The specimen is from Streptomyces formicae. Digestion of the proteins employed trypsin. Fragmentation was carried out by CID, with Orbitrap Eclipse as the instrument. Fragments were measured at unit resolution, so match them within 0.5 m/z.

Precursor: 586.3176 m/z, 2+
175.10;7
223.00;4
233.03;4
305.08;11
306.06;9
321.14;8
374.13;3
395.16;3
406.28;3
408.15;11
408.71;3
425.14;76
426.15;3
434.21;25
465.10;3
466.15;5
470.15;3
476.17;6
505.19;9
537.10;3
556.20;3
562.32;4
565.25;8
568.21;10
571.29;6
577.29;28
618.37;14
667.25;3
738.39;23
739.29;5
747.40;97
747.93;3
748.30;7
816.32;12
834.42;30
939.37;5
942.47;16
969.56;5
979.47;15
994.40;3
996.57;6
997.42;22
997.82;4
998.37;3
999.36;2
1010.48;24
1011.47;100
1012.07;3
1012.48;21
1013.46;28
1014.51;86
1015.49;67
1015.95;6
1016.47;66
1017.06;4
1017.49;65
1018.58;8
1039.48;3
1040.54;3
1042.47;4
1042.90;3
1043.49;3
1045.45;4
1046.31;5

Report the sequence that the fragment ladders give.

The precursor has m/z 586.3176 and charge 2+, which gives a neutral mass of 1170.621 Da.

The y series is read from the C-terminus and starts from water plus a proton (19.018):
y1 175.10: +156.08 = R
y3 425.14: +250.04 = a gap consistent with H + L/I, or S + Y
y5 667.25: +242.11 = a gap consistent with E + L/I, or N + Q
y6 738.39: +71.14 = A
Delta (MH+ - last y): 433.24 = E with the terminal +304.21

b ions: N-terminus first, starting mass one proton (1.007):
b1 434.21: +433.20 = E with the terminal +304.21
b2 505.19: +70.98 = A
b3 618.37: +113.18 = L/I
b4 747.40: +129.03 = E
b5 834.42: +87.02 = S
b6 997.42: +163.00 = Y
Whole peptide (MH+, less water) minus the last b ion: 156.20 = R

Result: [+304.2071]-EALESYR, 1170.621 Da (calculated). Telling L from I takes more than these masses.

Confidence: 0.99
Interpreted peaks:
y1	175.10
y2-NH3	321.14
a1	406.28
y3-NH3	408.15
y3	425.14
y3 M+1	426.15
b1	434.21
b2	505.19
y4-NH3	537.10
precursor-H2O++	577.29
b3	618.37
y5	667.25
y6	738.39
y6 M+1	739.29
b4	747.40
b5-H2O	816.32
b5	834.42
b6-H2O	979.47
b6	997.42